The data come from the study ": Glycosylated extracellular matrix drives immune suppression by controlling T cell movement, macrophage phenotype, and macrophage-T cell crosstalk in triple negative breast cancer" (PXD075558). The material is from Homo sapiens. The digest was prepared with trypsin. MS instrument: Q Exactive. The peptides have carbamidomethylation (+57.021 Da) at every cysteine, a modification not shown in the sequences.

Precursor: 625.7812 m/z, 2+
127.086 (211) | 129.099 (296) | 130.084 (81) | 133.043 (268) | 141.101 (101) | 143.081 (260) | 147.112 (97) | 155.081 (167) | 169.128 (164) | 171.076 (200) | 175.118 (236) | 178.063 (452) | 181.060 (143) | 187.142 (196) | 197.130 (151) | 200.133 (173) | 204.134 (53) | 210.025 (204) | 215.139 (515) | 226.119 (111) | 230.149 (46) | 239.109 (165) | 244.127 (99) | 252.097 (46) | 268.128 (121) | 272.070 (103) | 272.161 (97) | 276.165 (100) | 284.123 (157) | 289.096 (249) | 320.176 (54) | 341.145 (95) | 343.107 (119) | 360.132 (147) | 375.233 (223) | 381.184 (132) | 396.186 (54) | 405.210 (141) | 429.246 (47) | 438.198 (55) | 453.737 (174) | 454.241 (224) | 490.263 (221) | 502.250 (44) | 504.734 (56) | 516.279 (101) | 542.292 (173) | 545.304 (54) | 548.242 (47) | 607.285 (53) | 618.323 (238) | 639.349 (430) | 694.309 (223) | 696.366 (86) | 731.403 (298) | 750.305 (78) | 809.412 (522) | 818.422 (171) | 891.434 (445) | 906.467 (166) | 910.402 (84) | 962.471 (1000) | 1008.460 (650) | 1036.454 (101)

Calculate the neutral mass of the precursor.
Taking the proton mass 1.00728 off the m/z and then multiplying by 2 gives 1249.548 Da.

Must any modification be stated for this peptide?
The answer is no.

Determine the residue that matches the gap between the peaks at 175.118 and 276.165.
The gap is 101.047, which matches threonine (T), residue mass 101.048.

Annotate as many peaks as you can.
y8 962.47, y7 891.43, y6 731.40, a1 133.04, b2 289.10, y5 618.32, y1 175.12, y3 375.23, y4 490.26, b3 360.13, b3-NH3 343.11, b2-NH3 272.07, y2 276.17

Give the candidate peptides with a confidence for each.
CQACLQDVTR, confident, 99%

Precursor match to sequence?
Theory gives m/z 625.7844; the error is then -5.2 ppm.

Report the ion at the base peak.
m/z 962.471 is assigned as y8, that is, the last 8 residues (ACLQDVTR), charge 1+.

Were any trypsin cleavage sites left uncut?
Count: 0.

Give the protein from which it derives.
Tumor necrosis factor alpha-induced protein 3 (TNFAIP3, P21580), residues 521 to 530.